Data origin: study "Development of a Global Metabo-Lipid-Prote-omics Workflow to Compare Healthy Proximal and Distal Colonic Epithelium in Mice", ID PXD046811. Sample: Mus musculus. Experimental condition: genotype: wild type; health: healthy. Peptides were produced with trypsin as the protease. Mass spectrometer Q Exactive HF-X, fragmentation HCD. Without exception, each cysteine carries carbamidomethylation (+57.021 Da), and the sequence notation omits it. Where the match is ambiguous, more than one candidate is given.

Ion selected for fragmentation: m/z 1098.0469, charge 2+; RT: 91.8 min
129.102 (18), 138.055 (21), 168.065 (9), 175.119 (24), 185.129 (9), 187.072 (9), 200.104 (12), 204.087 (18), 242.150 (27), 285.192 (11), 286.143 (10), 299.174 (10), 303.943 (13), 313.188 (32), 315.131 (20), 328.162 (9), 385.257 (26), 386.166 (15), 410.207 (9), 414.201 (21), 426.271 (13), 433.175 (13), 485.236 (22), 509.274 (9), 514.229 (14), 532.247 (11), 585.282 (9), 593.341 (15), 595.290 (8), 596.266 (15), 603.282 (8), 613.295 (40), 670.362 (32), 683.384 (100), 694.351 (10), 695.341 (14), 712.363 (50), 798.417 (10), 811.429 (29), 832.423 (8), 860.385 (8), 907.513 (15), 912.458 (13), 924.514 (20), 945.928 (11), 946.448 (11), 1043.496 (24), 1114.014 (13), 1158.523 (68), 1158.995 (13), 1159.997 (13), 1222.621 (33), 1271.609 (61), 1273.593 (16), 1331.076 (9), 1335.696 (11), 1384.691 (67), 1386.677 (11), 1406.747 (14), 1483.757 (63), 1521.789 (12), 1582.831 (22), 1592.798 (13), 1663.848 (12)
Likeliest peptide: MATEVAADALGEEWKGYVVR
Estimated probability: 99%
Theoretical neutral mass: 2194.0729 Da
Backbone bonds with an ion: 10 of 19
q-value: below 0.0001
Source protein: Small ribosomal subunit protein eS6 (Rps6, P62754)
Residues: 32-51
Neutral mass: 2194.079 Da
Annotation: y1 = 175.119 | b4 = 433.175 | b5-H2O = 514.229 | b5 = 532.247 | y5 = 593.341 | b6 = 603.282 | y15++ = 832.423 | b9 = 860.385 | y7 = 907.513 | y10 = 1222.621 | y11 = 1335.696 | y12 = 1406.747 | y13 = 1521.789 | y14 = 1592.798 | y15 = 1663.848